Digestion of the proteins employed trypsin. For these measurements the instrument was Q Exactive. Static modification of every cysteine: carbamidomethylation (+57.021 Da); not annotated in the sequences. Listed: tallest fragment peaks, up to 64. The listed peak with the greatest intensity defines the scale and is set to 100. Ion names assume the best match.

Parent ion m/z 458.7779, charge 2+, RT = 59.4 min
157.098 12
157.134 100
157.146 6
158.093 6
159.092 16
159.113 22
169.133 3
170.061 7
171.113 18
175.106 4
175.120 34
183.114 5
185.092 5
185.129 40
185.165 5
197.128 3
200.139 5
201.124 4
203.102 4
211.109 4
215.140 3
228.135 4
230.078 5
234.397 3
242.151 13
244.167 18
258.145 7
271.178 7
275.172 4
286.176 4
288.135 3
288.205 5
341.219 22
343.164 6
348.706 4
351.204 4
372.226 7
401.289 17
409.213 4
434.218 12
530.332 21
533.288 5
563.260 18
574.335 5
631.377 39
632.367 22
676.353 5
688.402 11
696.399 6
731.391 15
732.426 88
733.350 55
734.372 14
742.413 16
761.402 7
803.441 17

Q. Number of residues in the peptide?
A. Peptide length = 8 residues.

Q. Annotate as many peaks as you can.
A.
m/z 175.12: y1 +R
m/z 288.21: y2 +I
m/z 401.29: y3 +I
m/z 530.33: y4 +E
m/z 631.38: y5 +T
m/z 732.43: y6 +T
m/z 185.13: b2 +AL
m/z 286.18: b3 +T
m/z 158.09: y1-NH3
m/z 271.18: y2-NH3
m/z 157.13: a2
m/z 175.11: internal-TT-CO
m/z 185.09: internal-TT-H2O
m/z 197.13: internal-LT-H2O
m/z 203.10: internal-TT
m/z 215.14: internal-LT

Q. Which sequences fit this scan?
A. ALTTEIIR, probability 99%

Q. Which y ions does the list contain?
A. y1, y2, y3, y4, y5 and y6.